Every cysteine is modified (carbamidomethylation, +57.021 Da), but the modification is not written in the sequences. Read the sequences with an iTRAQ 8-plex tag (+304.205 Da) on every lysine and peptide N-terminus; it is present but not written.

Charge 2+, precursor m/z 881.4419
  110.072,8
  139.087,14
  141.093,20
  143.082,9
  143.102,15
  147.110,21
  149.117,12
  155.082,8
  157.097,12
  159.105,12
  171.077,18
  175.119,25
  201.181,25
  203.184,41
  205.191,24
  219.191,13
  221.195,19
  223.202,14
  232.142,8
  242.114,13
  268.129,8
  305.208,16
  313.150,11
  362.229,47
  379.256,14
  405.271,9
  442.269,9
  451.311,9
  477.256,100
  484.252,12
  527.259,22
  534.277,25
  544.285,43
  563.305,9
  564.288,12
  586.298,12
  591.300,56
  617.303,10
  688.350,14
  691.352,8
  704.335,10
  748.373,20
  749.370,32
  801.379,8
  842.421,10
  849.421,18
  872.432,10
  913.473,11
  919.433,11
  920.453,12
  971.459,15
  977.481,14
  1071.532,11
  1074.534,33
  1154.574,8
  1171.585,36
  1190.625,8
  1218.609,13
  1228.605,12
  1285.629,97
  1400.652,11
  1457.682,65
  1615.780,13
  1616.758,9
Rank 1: GDGGPPGATGFP(ox)GAAGR, probability 70%
Peaks accounted for: 143.082 = int. AA | 155.082 = int. GP | 171.077 = int. P(ox)G | 175.119 = y1 | 232.142 = y2 | 242.114 = int. P(ox)GA | 313.150 = int. P(ox)GAA | 362.229 = b1 | 477.256 = b2 | 527.259 = y6-17 | 534.277 = b3 | 544.285 = y6 | 563.305 = a4 | 586.298 = y13^2+ | 591.300 = b4 | 688.350 = b5 | 691.352 = y7 | 748.373 = y8 | 842.421 = b7 | 849.421 = y9 | 872.432 = prec-18^2+ | 913.473 = b8 | 920.453 = y10 | 977.481 = y11 | 1071.532 = b10 | 1074.534 = y12 | 1154.574 = y13-17 | 1171.585 = y13 | 1218.609 = b11 | 1228.605 = y14 | 1285.629 = y15 | 1400.652 = y16

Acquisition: This one is from Sus scrofa domesticus. Recorded for this sample: run type: fraction series; strain: Duroc x Landrace x Large White crossbred; material: longissimus dorsi skeletal muscle; multiplexed diets: control (1.31% lysine), lysine deficiency (0.83% lysine), lysine rescue, pooled reference; fraction: 12. Proteolysis: trypsin. How were the spectra acquired? On Orbitrap Fusion, using HCD.